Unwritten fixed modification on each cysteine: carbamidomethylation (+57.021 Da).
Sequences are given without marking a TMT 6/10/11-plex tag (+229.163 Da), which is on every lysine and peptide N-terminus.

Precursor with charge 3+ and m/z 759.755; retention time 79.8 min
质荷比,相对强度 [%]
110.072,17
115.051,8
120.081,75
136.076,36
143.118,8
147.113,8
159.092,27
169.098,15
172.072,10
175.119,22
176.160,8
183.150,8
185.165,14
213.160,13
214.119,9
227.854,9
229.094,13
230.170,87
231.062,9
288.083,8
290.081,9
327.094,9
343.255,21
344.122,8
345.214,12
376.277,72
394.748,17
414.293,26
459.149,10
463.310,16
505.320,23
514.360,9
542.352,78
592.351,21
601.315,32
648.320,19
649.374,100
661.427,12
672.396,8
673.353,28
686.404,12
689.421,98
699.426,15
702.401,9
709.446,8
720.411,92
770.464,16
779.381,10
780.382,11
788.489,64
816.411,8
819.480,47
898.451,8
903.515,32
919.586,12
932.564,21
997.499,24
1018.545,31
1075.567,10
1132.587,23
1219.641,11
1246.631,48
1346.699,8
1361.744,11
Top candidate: LAQFVDDGGNVLVAGSEK (0.99)
Formula: C95[13C]8H167N23[15N]2O32 | Calculated monoisotopic mass: 2276.2418 Da | Intensity explained: 70% | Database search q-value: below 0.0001 | From protein: Dolichyl-diphosphooligosaccharide--protein glycosyltransferase 48 kDa subunit (Ost48, Q24319) | Position in protein: 95-112 | Residues whose order the peaks leave open: none
Peaks accounted for:
| m/z | ion |
|---|---|
| 115.05 | int. GG |
| 120.08 | imm F |
| 172.07 | int. GN |
| 185.17 | int. VL-28 |
| 213.16 | int. VL |
| 214.12 | int. NV |
| 229.09 | int. GGN |
| 230.17 | cleaved tag |
| 231.06 | int. DD |
| 288.08 | int. DDG |
| 343.26 | b1 |
| 344.12 | int. DGGN |
| 376.28 | y1 |
| 414.29 | b2 |
| 505.32 | y2 |
| 514.36 | a3 |
| 542.35 | b3 |
| 592.35 | y3 |
| 649.37 | y4 |
| 661.43 | a4 |
| 672.40 | b4-17 |
| 689.42 | b4 |
| 702.40 | y5-18 |
| 720.41 | y5 |
| 788.49 | b5 |
| 819.48 | y6 |
| 903.52 | b6 |
| 932.56 | y7 |
| 1018.55 | b7 |
| 1075.57 | b8 |
| 1132.59 | b9 |
| 1246.63 | b10 |

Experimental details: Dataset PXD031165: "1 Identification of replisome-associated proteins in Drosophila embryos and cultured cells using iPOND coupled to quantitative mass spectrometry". Organism(s): Drosophila melanogaster. The peptides result from digestion with trypsin. Peptide fragmentation: HCD.